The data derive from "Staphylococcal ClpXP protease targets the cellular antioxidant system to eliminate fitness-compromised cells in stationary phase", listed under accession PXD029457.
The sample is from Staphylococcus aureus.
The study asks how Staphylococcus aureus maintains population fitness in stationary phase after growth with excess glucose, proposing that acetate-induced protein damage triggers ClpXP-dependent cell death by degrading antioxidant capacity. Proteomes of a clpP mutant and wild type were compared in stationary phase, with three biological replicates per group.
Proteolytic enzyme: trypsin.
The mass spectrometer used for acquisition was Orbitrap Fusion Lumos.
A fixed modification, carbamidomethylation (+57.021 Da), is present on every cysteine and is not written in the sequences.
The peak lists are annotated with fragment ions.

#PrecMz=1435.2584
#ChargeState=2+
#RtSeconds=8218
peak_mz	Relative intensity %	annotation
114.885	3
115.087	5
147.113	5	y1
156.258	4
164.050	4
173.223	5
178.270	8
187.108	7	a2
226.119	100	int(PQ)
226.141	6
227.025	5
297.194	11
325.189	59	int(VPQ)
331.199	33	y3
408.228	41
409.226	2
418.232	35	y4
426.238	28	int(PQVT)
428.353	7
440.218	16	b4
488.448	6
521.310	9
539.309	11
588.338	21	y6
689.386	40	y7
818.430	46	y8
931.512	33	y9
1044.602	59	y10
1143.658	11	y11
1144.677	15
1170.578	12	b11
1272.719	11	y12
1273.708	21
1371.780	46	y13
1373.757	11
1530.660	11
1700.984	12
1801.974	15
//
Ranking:
1. DVPQVTLSNDTTNIVEVLIETGISPSK [0.99]
Modifications: none
Monoisotopic mass: 2868.4968 Da
Matched intensity: 72%
Protein match: Tyrosine--tRNA ligase (tyrS, Q99TD5)
Protein's organism: Staphylococcus aureus
Precursor neutral mass: 2868.502 Da
Order not fixed by the main ion series: D1-Q4, V5-T11, T12-I14, G22-I23, P25-S26